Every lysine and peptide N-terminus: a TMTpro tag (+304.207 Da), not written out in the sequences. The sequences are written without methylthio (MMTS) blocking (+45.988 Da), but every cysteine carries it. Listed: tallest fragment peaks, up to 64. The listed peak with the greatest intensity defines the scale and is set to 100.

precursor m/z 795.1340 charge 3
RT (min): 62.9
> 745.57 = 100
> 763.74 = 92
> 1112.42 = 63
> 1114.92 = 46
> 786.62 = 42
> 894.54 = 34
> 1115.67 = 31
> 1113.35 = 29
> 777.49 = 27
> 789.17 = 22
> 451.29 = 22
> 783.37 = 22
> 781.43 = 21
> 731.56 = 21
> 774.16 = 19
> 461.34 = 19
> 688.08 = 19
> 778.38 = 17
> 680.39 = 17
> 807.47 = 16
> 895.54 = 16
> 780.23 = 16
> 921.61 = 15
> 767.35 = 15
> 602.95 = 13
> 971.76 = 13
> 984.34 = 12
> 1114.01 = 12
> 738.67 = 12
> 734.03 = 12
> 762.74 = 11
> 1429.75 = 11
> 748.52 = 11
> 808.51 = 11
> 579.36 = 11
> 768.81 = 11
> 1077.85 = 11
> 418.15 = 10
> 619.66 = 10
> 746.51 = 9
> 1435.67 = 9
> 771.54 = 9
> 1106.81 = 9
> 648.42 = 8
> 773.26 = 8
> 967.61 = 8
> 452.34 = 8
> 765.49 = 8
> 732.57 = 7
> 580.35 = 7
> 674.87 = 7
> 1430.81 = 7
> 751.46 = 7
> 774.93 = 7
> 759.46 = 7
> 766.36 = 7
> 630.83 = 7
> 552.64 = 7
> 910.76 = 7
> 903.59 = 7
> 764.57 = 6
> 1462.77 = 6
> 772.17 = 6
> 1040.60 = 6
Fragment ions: 451.29 (y1), 579.36 (y3), 807.47 (y5), 894.54 (y6), 1462.77 (y12), 418.15 (b1), 921.61 (b3), 602.95 (b6(2+)), 688.08 (b8(2+)), 745.57 (b9(2+)), 780.23 (b10-H2O(2+)), 461.34 (a2 or b3(2+)), 452.34 (y1 isotope), 895.54 (y6 isotope)
Rank 1: LAKPGEGLDSPMGAK (prob. 0.99)
Calculated mass: 2382.3763 Da; Intensity explained: 28%; Bonds covered: 8 of 14; Source protein: SH3 and multiple ankyrin repeat domains protein 2 (SHANK2, Q9UPX8); Taxon: Homo sapiens; Observed mass: 2382.380 Da; Order taken from the database: A2-K3, P4-E6, G7-L8, P11-M12, G13-A14

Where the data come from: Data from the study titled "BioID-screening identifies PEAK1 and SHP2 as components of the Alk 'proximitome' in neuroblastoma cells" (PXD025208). In terms of species, the sample is from Homo sapiens. The study used BioID proximity labelling to identify proteins near the receptor tyrosine kinase ALK in neuroblastoma cells. Cells expressing inducible ALK-BirA* fusions were stimulated with ALKAL ligands with or without the ALK inhibitor lorlatinib. Biotinylated proteins were pulled down and quantified by TMT multiplexing. Digestion of the proteins employed trypsin. MS instrument: Orbitrap Fusion Lumos | fragmentation: CID. The fragment scans are low resolution (about ±0.5 m/z).